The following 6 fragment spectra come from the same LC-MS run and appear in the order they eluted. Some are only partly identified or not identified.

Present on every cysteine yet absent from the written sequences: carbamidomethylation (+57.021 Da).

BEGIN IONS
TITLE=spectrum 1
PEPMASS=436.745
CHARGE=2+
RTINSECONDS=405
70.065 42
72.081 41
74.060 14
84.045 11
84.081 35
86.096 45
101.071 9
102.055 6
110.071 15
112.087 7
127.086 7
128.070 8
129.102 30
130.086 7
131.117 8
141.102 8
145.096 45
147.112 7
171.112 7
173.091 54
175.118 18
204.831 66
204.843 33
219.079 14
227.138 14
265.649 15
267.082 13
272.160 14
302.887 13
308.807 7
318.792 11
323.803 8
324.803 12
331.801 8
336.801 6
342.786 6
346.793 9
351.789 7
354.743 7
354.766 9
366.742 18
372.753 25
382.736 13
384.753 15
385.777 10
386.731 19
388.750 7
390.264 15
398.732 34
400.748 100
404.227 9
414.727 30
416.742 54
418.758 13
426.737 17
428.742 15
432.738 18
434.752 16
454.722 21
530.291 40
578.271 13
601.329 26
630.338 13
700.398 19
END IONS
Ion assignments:
173.091  b2
86.096  imm L/I
145.096  a2
70.065  imm P
72.081  imm V
530.291  y4
601.329  y5
700.398  y6
175.118  y1
265.649  y4++
272.160  b3
74.060  a1
84.045  imm E-H2O
112.087  imm R-NH3
102.055  imm E
Best match: TAVAP[+15.9949]IER
How sure: about even

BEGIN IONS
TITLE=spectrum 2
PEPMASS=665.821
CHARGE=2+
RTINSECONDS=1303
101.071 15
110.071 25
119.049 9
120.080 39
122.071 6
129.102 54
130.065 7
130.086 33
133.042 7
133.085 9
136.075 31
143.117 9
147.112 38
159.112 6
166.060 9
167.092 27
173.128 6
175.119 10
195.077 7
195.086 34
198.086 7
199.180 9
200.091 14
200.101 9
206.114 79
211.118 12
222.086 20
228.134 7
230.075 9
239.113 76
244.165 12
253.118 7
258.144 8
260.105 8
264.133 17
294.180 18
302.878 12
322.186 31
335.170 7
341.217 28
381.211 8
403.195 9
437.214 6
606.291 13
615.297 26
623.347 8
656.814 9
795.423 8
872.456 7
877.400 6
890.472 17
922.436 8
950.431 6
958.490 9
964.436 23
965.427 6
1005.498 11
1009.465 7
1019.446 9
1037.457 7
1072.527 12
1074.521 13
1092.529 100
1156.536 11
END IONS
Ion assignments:
1092.529  y9
239.113  b2
129.102  y1-H2O
120.080  imm F
147.112  y1
130.086  y1-NH3
615.297  y10++
110.071  imm H
294.180  y2
101.071  imm Q
1074.521  y9-H2O
606.291  y10-H2O++
211.118  a2
1005.498  y8
1019.446  b9-H2O
656.814  precursor-H2O++
381.211  y3
922.436  a8
1037.457  b9
1009.465  a9
950.431  b8
Best match: THSDQFLVSFK + a sodium ion in place of a proton (+21.982 Da) (site open)
How sure: highly likely

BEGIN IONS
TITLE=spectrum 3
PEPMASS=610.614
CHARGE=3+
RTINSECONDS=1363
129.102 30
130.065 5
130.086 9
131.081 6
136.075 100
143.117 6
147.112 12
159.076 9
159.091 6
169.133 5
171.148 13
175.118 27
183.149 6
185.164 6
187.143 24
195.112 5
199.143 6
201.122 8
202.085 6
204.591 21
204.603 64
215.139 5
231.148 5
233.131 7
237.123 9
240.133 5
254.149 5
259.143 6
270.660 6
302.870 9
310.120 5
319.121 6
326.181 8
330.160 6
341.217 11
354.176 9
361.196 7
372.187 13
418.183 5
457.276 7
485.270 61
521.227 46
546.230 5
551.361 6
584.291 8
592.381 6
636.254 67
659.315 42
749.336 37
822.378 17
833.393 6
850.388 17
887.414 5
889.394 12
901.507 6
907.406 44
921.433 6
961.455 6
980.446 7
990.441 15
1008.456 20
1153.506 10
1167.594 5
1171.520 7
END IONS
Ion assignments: none made
Best match: unknown

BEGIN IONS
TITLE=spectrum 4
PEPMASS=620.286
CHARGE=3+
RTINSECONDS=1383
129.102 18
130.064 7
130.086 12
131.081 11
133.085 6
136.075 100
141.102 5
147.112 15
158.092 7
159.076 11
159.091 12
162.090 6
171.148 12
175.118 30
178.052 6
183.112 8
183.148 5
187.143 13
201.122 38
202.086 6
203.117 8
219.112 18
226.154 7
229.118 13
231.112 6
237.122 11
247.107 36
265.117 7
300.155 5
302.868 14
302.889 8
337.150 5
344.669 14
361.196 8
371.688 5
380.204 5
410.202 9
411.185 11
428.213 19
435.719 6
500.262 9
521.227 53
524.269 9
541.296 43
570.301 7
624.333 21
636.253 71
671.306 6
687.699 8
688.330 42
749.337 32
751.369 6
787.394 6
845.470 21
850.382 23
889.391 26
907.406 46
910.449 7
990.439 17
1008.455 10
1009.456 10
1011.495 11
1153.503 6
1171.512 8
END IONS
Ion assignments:
136.075  imm Y
636.253  y4
521.227  y3
907.406  y7
541.296  b5
688.330  b6
201.122  DI-CO internal
247.107  YT-H2O internal
749.337  y5
175.118  y1
889.391  y7-H2O
850.382  y6
624.333  b6-CH4SO
428.213  b4
990.439  y8-H2O
344.669  b6++
229.118  DI internal
159.091  imm W
411.185  b4-NH3
159.076  GT internal
237.122  YT-CO internal
131.081  GT-CO internal
1009.456  b9
1008.455  y8
524.269  b5-NH3
410.202  b4-H2O
361.196  y2
1171.512  y9
265.117  YT internal
158.092  y1-NH3
671.306  b6-NH3
787.394  b7-CH4SO
1153.503  y9-H2O
Best match: [+26.0157]-KGTDIM[+15.9949]YTGTLDCWR
How sure: more likely than not

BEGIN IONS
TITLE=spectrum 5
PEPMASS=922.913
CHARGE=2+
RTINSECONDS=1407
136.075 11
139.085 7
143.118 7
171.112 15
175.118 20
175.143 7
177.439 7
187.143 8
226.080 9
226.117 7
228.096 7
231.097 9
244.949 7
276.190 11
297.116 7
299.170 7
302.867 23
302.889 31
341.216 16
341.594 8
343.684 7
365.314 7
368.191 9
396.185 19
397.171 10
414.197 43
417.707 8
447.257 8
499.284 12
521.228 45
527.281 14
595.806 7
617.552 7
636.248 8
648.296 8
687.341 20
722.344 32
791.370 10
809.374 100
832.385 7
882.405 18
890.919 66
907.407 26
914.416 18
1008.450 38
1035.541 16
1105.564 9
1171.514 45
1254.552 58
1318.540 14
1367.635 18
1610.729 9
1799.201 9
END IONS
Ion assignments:
890.919  precursor-CH4SO++
1254.552  y10-CH4SO
1171.514  y9
521.228  y3
414.197  b4
1008.450  y8
907.407  y7
175.118  y1
396.185  b4-H2O
1367.635  y11-CH4SO
171.112  b1
1318.540  y10
527.281  b5
499.284  a5
136.075  imm Y
397.171  b4-NH3
636.248  y4
299.170  b3
143.118  a1
Best match: [+42.0106]-KGADIM[+15.9949]YTGTLDCWR
How sure: highly likely

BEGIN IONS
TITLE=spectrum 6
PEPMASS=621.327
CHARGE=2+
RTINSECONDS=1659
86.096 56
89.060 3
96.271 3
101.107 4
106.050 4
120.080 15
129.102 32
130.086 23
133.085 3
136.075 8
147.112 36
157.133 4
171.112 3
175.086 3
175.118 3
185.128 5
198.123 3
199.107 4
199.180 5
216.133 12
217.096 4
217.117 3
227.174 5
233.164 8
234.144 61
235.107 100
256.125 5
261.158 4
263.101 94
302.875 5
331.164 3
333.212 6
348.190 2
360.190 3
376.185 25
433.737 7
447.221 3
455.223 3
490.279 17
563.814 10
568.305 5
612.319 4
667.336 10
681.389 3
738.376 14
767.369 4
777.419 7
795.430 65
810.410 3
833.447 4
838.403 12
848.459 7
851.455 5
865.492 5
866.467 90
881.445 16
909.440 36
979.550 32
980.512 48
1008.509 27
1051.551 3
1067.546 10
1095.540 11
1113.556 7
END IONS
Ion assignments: none made
Best match: no reliable match

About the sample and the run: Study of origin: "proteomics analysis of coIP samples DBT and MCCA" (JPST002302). Species: Mus musculus. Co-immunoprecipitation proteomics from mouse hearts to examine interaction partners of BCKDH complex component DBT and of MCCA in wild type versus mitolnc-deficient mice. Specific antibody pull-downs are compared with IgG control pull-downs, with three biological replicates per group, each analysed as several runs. The sample: genotype: wild type; treatment: anti-DBT antibody pull-down. For digestion, trypsin was used. Recorded with HCD fragmentation (instrument: Q Exactive).